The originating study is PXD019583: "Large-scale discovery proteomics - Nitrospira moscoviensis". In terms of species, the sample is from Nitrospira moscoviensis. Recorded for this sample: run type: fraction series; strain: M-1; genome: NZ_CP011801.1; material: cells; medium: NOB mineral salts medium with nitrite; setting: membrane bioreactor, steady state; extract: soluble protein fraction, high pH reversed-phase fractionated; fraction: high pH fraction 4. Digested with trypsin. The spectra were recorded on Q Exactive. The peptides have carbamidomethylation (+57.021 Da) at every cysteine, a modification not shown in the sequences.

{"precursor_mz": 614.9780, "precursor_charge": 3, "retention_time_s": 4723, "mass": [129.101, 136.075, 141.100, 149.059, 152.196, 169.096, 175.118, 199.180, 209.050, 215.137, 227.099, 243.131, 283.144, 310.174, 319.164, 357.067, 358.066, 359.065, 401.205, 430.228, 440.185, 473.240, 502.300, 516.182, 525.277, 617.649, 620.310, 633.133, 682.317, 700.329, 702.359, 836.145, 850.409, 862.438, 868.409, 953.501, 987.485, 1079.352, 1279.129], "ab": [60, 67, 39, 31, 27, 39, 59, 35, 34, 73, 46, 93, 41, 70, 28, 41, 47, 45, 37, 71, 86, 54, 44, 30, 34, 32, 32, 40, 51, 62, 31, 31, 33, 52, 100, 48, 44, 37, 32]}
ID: EGDRIEPAIIEFYYK (prob. 90%)
Modified residues: none
Calculated mass: 1841.9200 Da
Mass error: -4.2 ppm
Explained intensity: 36%
Bond coverage: 6 of 14
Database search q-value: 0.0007
Neutral mass: 1841.912 Da
Residues whose order the peaks leave open: E1-E6, P7-A8, I10-E11, Y14-K15
Identified fragments:
129.101: y1-H2O
136.075: imm. Y
310.174: y2
440.185: b4-H2O
473.240: y3
620.310: y4
682.317: b6-H2O
700.329: b6
850.409: b8-H2O
862.438: y6
868.409: b8